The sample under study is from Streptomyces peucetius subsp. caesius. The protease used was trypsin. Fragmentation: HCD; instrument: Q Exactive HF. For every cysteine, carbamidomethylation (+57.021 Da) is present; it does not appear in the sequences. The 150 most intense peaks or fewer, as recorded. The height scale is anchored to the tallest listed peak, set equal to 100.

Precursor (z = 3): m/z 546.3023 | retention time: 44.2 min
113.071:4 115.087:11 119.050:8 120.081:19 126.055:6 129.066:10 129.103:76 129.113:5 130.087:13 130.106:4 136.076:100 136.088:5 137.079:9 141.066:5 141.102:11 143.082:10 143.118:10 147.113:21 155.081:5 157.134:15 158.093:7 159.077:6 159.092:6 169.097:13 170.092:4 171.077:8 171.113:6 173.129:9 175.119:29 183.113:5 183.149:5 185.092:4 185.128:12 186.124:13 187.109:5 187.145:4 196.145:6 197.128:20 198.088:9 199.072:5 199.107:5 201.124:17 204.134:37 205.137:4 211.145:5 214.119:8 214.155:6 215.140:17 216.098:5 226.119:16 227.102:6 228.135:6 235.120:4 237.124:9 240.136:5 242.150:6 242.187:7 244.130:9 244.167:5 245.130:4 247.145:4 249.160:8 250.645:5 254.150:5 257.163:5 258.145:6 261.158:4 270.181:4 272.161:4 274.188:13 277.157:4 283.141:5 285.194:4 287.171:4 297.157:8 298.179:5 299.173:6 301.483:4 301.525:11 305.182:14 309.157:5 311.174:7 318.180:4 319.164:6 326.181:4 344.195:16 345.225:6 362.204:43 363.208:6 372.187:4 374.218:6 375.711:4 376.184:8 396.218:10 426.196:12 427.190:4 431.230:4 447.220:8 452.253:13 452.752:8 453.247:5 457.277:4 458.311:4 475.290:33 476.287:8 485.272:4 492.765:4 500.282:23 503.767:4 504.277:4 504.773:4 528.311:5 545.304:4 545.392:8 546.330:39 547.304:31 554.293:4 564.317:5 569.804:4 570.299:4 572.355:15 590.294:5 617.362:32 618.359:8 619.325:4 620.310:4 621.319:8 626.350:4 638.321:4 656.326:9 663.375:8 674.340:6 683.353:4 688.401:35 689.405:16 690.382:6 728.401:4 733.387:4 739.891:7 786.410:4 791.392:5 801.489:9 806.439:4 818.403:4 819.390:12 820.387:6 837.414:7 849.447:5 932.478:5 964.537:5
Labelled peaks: 147.113 -> y1 +K; 204.134 -> y2 +G; 305.182 -> y3 +T; 362.204 -> y4 +G; 475.290 -> y5 +L; 617.362 -> y7 +AA; 688.401 -> y8 +A; 801.489 -> y9 +L; 964.537 -> y10 +Y; 216.098 -> b2 +QS; 129.103 -> y1-H2O; 130.087 -> y1-NH3; 186.124 -> y2-H2O; 187.109 -> y2-NH3; 287.171 -> y3-H2O; 344.195 -> y4-H2O; 457.277 -> y5-H2O; 528.311 -> y6-H2O; 198.088 -> b2-H2O; 199.072 -> b2-NH3; 311.174 -> b3-H2O; 426.196 -> b4-H2O; 427.190 -> b4-NH3; 554.293 -> b5-H2O; 656.326 -> b6-NH3; 818.403 -> b7-H2O; 819.390 -> b7-NH3; 932.478 -> b8-NH3; 214.119 -> AAA internal; 242.150 -> ALG internal; 254.150 -> LGT-H2O internal; 272.161 -> LGT internal; 136.076 -> imm. Y; 130.106 -> y1-H2O isotope; 137.079 -> imm. Y isotope; 205.137 -> y2 isotope; 363.208 -> y4 isotope; 689.405 -> y8 isotope; 820.387 -> b7-NH3 isotope
Sequence: QSLDKTYLAAALGTGK (99%)
Modified residues: none
Molecular formula: C72H121N19O24
Mass error: +1.2 ppm
Share of listed intensity explained: 42%
Bonds covered: 10 of 15
Neutral mass: 1635.885 Da